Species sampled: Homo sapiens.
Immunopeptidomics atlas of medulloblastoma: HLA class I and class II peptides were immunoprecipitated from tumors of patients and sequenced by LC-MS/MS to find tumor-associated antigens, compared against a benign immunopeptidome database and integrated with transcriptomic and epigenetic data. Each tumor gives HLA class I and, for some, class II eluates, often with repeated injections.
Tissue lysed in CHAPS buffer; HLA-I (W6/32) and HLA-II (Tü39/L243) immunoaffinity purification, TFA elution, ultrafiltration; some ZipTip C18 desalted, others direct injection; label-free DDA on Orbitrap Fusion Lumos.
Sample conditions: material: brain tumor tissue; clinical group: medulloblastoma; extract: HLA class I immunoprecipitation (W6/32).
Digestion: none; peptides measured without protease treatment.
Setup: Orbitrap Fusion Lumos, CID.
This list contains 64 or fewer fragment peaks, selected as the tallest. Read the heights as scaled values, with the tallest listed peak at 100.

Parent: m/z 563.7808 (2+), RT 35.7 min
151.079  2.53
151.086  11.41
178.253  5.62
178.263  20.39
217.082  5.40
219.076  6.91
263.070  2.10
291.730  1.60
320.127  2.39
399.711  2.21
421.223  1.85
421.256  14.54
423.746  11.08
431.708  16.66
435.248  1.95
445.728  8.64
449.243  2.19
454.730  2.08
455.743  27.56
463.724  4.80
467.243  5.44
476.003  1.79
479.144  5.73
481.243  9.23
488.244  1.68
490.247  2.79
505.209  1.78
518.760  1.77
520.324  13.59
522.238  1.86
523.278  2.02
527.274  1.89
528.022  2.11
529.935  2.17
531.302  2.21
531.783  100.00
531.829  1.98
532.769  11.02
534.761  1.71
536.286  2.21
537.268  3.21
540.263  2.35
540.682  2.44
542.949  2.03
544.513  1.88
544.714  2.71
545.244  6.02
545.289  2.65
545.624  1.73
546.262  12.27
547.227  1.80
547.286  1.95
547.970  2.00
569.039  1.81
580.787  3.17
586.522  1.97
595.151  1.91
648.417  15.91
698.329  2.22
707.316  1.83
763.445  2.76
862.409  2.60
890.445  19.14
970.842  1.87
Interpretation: SEM(+15.99)DKVRVF (99%)
Modifications: oxidation on M3 | Molecular formula: C48H79N13O16S | Precursor error: -1.6 ppm | Bond coverage: 7 of 8 | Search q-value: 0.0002 | Observed mass: 1125.547 Da
Identified fragments: 531.78 (parent-CH4SO++); 455.74 (y7++); 431.71 (b7++); 648.42 (y5+); 421.26 (y3+); 520.32 (y4+); 423.75 (y7-CH4SO++); 481.24 (b8++); 479.14 (b4+); 217.08 (b2+); 763.45 (y6+); 862.41 (b7+)